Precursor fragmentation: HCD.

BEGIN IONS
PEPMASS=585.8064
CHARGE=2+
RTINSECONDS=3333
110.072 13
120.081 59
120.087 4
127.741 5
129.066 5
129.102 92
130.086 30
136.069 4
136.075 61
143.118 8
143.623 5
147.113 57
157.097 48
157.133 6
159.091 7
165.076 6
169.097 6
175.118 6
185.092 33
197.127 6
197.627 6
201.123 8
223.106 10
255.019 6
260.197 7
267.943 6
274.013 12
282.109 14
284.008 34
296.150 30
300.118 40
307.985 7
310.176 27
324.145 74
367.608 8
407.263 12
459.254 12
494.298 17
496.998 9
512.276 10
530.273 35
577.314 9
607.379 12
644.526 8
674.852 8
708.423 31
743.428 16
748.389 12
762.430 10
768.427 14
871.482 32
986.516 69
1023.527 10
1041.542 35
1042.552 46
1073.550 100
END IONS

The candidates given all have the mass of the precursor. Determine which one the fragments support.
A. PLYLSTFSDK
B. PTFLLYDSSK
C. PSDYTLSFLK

(C)
Matches among the b and y ions: 2 for A, 3 for B and 11 for C.

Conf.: very high, 99%
Explained peaks:
m/z 1073.550: y9
m/z 129.102: y1-H2O
m/z 986.516: y8
m/z 136.075: Y immonium
m/z 120.081: F immonium
m/z 147.113: y1
m/z 157.097: a2
m/z 300.118: b3
m/z 185.092: b2
m/z 871.482: y7
m/z 708.423: y6
m/z 130.086: y1-NH3
m/z 494.298: y4
m/z 282.109: b3-H2O
m/z 407.263: y3
m/z 607.379: y5
m/z 201.123: internal-LS
m/z 260.197: y2